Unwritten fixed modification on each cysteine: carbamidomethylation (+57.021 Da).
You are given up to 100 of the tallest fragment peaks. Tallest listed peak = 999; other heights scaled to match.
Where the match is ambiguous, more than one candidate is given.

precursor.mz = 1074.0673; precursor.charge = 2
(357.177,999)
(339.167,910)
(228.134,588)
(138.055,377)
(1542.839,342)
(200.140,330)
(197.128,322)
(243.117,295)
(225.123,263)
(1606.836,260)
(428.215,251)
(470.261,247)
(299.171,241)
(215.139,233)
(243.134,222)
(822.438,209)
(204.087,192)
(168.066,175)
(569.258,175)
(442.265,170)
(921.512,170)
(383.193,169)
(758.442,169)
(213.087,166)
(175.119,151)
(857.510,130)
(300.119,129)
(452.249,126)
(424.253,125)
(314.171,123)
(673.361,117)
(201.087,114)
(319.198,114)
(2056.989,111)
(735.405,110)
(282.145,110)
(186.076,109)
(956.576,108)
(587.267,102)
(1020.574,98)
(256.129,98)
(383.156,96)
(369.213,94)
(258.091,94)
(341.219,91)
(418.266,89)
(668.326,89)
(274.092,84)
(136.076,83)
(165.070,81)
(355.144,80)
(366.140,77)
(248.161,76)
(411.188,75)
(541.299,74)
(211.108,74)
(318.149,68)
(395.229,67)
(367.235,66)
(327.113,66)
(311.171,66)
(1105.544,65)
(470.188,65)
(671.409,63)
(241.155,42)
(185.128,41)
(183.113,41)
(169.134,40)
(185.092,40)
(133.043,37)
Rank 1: EINLAPDSTSVVVSGLM[+15.9949]VATK
Confidence in the match: firm
Modified residues: oxidation on M17
Calculated monoisotopic mass: 2146.1191 Da
Precursor error: +0.4 ppm
Explained intensity: 51%
Backbone bonds with an ion: 11 of 20
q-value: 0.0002
From protein: Fibronectin (FN1, Q28377)
Species: Equus caballus
Stretches of unproven order: E1-I2, P6-V11, G15-M17, T20-K21
Marked peaks: {"b3": 357.18, "b3-H2O": 339.17, "y16-CH4SO": 1542.84, "b2-H2O": 225.12, "y16": 1606.84, "b4": 470.26, "internal-NLA": 299.17, "a2": 215.14, "b2": 243.13, "y8": 822.44, "a4": 442.27, "y9": 921.51, "y8-CH4SO": 758.44, "y9-CH4SO": 857.51, "internal-PDS": 300.12, "b4-H2O": 452.25, "y3": 319.20, "y7": 735.41, "y10-CH4SO": 956.58, "internal-PDSTSV": 587.27, "y10": 1020.57, "internal-INL": 341.22, "y4": 418.27, "y2": 248.16, "b5": 541.30, "internal-GLM[+15.9949]": 318.15, "y7-CH4SO": 671.41}

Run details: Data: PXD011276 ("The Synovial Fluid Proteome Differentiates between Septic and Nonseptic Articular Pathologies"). Taxonomy: Equus caballus. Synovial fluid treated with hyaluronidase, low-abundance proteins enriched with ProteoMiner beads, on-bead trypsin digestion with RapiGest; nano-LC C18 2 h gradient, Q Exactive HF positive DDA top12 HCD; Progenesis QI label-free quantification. The enzyme used for digestion was trypsin.